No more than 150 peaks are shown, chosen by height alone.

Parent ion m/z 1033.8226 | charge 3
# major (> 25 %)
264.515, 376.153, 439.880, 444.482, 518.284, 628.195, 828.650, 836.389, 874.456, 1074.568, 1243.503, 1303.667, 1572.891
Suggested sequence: EM(ox)QDQGENLYVVM(ox)EVVETVQEVTLER
ID confidence: weak, 60%
Not ruled out: none
Observed mass: 3098.446 Da
Peak assignments: 376.153 = int VM(ox)E, 518.284 = y4, 874.456 = y7, 1074.568 = y9

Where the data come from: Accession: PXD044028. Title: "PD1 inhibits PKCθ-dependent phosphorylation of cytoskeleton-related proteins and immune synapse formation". The sample comes from Homo sapiens. The sample: material: primary CD4 T cells; extract: anti-PKCθ immunoprecipitation. The sample was digested using trypsin.